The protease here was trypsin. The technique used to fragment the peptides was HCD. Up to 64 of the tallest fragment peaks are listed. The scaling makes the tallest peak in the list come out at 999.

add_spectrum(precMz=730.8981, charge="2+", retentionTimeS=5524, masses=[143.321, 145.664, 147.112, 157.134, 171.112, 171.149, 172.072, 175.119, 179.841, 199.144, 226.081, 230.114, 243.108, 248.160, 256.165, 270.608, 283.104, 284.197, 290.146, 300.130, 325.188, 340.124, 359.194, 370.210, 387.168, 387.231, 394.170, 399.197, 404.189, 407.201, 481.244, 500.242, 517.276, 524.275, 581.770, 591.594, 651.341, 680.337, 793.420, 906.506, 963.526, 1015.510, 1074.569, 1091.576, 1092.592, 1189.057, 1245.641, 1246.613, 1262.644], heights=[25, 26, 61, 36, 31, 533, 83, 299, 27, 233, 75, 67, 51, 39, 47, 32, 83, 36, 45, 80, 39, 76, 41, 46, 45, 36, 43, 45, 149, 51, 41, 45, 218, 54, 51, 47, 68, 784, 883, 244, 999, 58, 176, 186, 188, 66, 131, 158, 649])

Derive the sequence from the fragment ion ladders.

Neutral mass 1459.782 Da (precursor m/z 730.8981, 2+).

y-ion ladder, read starting at the C-terminus, from H2O plus a proton (19.018):
y1 175.119: +156.101 = R
y2 290.146: +115.027 = D
y3 404.189: +114.043 = N
y4 517.276: +113.087 = L/I
y5 680.337: +163.061 = Y
y6 793.420: +113.083 = L/I
y7 906.506: +113.086 = L/I
y8 963.526: +57.020 = G
y9 1091.576: +128.050 = Q
y11 1262.644: +171.068 = maybe G + N; order not shown
Gap between the last y ion and the whole peptide (MH+): 198.14 = maybe V + V

b-ion ladder, read starting at the N-terminus, from a single proton (1.007):
b2 199.144: +198.137 = maybe V + V
b3 256.165: +57.021 = G
b4 370.210: +114.045 = N

So far the sequence reads <198.137>GNQGLLYLNDR, with masses in place of the unread parts. L = Leu or Ile.

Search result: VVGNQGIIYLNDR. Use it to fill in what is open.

198.137 Da is VV, whose residues add up to 198.137.
Calculated mass 1459.778 Da; observed 1459.782 Da.

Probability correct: 0.99
Identified fragments: 171.112: int(GI), 171.149: a2, 172.072: int(GN), 175.119: y1, 199.144: b2, 243.108: int(NQ), 256.165: b3, 284.197: int(GII), 290.146: y2, 300.130: int(GNQ), 370.210: b4, 399.197: int(VGNQ), 404.189: y3, 481.244: b5-NH3, 500.242: y4-NH3, 517.276: y4, 651.341: b7-NH3, 680.337: y5, 793.420: y6, 906.506: y7, 963.526: y8, 1091.576: y9, 1262.644: y11